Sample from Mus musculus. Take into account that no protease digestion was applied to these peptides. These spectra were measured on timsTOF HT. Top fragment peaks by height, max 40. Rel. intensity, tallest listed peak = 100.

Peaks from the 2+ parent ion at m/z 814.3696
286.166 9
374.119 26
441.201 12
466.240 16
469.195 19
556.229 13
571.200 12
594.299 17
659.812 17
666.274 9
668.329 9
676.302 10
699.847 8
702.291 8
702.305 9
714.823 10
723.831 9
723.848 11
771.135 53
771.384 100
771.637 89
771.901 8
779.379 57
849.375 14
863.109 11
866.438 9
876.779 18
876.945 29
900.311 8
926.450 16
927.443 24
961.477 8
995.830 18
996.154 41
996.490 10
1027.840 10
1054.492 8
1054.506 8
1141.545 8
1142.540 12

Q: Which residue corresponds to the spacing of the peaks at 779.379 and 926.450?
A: Delta = 147.071; match: phenylalanine (F) (residue mass 147.068).

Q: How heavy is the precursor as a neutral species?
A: 1626.725 Da, the result of (m/z minus 1.00728) times 2.

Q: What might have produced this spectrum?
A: EEDLSQFGQQRQY (confidence 99%)

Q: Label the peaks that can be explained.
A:
- 374.12: b3
- 466.24: y3
- 469.20: b4-H2O
- 556.23: b5-H2O
- 594.30: y4
- 659.81: b11++
- 702.29: b6
- 714.82: b12-H2O++
- 723.83: b12++
- 779.38: y6
- 849.38: b7
- 926.45: y7
- 1054.51: y8
- 1141.55: y9